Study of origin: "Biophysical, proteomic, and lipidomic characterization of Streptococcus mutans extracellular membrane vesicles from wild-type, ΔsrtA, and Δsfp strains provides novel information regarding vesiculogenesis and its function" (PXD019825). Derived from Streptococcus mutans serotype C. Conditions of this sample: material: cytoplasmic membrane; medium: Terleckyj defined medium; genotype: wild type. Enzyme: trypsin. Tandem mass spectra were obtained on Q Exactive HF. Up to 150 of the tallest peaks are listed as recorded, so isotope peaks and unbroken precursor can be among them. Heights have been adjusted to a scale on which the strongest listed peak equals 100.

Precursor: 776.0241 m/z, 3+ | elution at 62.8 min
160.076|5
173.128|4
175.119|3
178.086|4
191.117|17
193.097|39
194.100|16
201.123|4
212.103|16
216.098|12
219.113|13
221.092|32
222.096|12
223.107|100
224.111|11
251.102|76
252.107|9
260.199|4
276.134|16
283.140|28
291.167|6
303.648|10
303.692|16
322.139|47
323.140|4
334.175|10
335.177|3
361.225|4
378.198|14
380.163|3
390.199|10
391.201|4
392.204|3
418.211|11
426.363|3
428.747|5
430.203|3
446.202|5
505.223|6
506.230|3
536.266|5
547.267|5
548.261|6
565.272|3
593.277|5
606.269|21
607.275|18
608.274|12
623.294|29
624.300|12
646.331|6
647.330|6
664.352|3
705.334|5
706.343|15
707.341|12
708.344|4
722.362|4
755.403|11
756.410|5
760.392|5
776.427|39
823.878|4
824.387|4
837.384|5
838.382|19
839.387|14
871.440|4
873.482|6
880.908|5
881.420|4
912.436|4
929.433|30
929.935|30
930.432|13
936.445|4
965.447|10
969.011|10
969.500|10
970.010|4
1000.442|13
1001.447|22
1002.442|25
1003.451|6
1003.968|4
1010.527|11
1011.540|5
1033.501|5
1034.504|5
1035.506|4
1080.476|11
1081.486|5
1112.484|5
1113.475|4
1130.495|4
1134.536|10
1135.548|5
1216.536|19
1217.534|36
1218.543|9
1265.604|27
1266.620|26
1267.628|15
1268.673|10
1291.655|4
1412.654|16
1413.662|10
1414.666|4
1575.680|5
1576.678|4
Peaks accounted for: 223.107 a2, 251.102 b2, 322.139 b3, 929.935 y18^2+i, 929.433 y18^2, 623.294 y7, 283.140 internal PNA, 1265.604 y13, 606.269 y7-NH3, 191.117 internal AF-CO, 1412.654 y14, 212.103 internal PN, 378.198 y4, 930.432 y18^2+2i, 219.113 internal AF, 624.300 y7+i, 216.098 internal ASG, 224.111 a2+i, 1080.476 y11, 1413.662 y14+i, 965.447 y10, 252.107 b2+i, 291.167 y3, 1081.486 y11+i, 446.202 internal PNAY, 880.908 y17^2, 536.266 y6, 705.334 y8-NH3, 722.362 y8, 824.387 y16^2+i, 823.878 y16^2, 1414.666 y14+2i, 323.140 b3+i
Candidate peptides:
- SYAFPNAYFGKDNEVSSASGSK (99%)
Formula: C103H148N26O36
Precursor error: -1.9 ppm
Bond coverage: 14 of 21
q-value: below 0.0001
Residues whose order the peaks leave open: S1-Y2, A7-Y8, G10-K11, N13-E14, S17-A18, G20-K22